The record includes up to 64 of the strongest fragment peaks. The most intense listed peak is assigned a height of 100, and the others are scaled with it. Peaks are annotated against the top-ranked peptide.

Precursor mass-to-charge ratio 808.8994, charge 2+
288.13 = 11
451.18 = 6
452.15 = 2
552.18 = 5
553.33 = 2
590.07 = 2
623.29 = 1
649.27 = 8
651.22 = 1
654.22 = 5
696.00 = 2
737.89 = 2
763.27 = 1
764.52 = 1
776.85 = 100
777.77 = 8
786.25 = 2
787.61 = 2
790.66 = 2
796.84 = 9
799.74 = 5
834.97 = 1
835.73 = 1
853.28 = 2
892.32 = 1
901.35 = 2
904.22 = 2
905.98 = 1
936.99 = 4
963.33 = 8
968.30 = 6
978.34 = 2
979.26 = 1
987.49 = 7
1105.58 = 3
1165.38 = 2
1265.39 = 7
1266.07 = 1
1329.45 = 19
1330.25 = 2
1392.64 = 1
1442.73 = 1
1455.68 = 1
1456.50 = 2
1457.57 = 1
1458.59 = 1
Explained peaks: 288.13 = y2; 649.27 = y5; 963.33 = y9; 654.22 = b3; 853.28 = b6; 968.30 = b7; 1329.45 = b10; 799.74 = p-H2O++; 1330.25 = b10 isotope
Matches: {"[TMTpro]-M[Oxidation]SDAAGDFVDIR": "99%"}
Mods: a TMTpro tag on the N-terminus and oxidation on M1 | Theoretical neutral mass: 1615.7837 Da | Precursor error: +0.4 ppm | Cleavages seen: 4 of 11 | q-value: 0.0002 | Organism: Mus musculus

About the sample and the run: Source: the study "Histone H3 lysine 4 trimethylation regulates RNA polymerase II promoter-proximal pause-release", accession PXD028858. Source organism: Mus musculus. Recorded for this sample: strain: E14 embryonic stem cells, DPY30-mAID; material: cells; extract: immunoprecipitate; mixed conditions: vehicle (DMSO) 0 h and auxin 8 h; anti-RNA polymerase II and IgG control pull-downs. Cleaved with trypsin. The instrument was Orbitrap Fusion Lumos, and the fragmentation method was CID. Fragment tolerance: 0.5 m/z.